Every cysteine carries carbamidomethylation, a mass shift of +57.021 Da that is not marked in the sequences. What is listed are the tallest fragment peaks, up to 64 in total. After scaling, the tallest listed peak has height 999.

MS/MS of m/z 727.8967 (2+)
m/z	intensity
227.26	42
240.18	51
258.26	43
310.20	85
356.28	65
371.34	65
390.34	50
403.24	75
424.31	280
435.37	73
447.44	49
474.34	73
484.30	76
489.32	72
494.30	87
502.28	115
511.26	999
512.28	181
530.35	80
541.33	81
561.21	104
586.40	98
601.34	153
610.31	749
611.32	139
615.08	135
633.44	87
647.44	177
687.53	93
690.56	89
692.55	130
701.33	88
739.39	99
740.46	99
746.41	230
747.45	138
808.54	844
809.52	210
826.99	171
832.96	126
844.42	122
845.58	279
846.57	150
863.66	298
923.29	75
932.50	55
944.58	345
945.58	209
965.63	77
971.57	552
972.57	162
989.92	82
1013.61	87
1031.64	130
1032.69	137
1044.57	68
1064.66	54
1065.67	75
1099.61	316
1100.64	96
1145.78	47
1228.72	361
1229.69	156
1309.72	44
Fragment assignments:
| m/z | ion |
|---|---|
| 310.20 | y2 +YK |
| 424.31 | y3 +N |
| 511.26 | y4 +S |
| 610.31 | y5 +V |
| 808.54 | y7 +VV |
| 971.57 | y8 +Y |
| 1099.61 | y9 +Q |
| 1228.72 | y10 +E |
| 615.08 | y10++ |
| 227.26 | b2 +IL |
| 356.28 | b3 +E |
| 484.30 | b4 +Q |
| 647.44 | b5 +Y |
| 746.41 | b6 +V |
| 845.58 | b7 +V |
| 944.58 | b8 +V |
| 1031.64 | b9 +S |
| 1145.78 | b10 +N |
| 494.30 | y4-NH3 |
| 541.33 | y9-H2O++ |
| 1013.61 | b9-H2O |
| 512.28 | y4 13C |
| 611.32 | y5 13C |
| 747.45 | b6 13C |
| 809.52 | y7 13C |
| 846.57 | b7 13C |
| 945.58 | b8 13C |
| 972.57 | y8 13C |
| 1100.64 | y9 13C |
| 1229.69 | y10 13C |
Proposed sequence: ILEQYVVVSNYK
Estimated probability: 99%
Modifications: none | Elemental formula: C68H107N15O20 | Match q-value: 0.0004 | Residues whose order the peaks leave open: Y11-K12

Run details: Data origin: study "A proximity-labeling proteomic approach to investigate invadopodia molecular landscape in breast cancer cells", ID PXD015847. In terms of species, the sample is from Homo sapiens. Overnight 50 µM biotin labelling; avidin bead pulldown; SDS-PAGE stacking and in-gel trypsin digestion; nanoLC C18 (PepMap) separation; LTQ Orbitrap Velos, data-dependent top-10 CID in ion trap; MaxQuant label-free quantification. Experimental condition: strain: MDA-MB-231; material: cells; extract: avidin pulldown of biotinylated proteins. Digestion protease: trypsin. Source instrument: LTQ Orbitrap Velos. The fragment scans are low resolution (about ±0.5 m/z).